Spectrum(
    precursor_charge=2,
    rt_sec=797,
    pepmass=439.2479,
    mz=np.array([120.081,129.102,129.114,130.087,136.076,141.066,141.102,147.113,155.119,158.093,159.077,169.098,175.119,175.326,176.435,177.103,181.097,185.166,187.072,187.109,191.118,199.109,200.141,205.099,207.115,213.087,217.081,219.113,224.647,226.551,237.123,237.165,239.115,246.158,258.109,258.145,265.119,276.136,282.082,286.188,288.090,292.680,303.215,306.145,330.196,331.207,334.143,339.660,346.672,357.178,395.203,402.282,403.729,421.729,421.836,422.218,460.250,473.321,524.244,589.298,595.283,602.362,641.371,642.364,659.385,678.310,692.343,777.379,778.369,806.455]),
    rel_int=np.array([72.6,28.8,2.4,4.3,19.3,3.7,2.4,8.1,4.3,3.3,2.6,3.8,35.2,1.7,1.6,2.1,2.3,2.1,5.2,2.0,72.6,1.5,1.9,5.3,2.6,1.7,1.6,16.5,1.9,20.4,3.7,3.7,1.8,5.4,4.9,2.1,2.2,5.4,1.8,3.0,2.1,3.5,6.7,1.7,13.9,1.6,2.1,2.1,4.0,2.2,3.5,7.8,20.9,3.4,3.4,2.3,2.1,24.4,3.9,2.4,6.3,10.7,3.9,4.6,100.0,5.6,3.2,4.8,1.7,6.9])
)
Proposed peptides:
1. AFGEAVKR (prob. 0.99)
Modifications: none
Molecular formula: C39H64N12O11
Calculated monoisotopic mass: 876.4818 Da
Error: -0.6 ppm
Matched intensity: 70%
Observed mass: 876.481 Da
Order not shown by the fragments: none
What each peak is: 175.12 -> y1, 303.22 -> y2, 402.28 -> y3, 473.32 -> y4, 237.17 -> y4 2+, 602.36 -> y5, 659.39 -> y6, 330.20 -> y6 2+, 806.46 -> y7, 403.73 -> y7 2+, 219.11 -> b2, 276.14 -> b3, 158.09 -> y1-NH3, 286.19 -> y2-NH3, 292.68 -> y5-H2O 2+, 641.37 -> y6-H2O, 642.36 -> y6-NH3, 191.12 -> a2, 159.08 -> internal-GE-CO, 177.10 -> internal-FG-CO, 187.07 -> internal-GE, 205.10 -> internal-FG, 258.11 -> internal-GEA, 357.18 -> internal-GEAV, 120.08 -> Imm-F, 129.11 -> Imm-R

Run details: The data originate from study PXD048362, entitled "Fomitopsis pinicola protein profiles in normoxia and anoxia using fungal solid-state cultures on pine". The sample was taken from Fomitopsis pinicola. Shotgun proteomics compared the brown-rot fungus Fomitopsis pinicola grown in solid-state culture on pine wood under normoxia (air) and anoxia (nitrogen). The aim was to characterise the molecular changes, including wood-degrading enzymes, induced by each atmosphere. Proteins were digested with trypsin. Acquisition instrument: Orbitrap Exploris 480.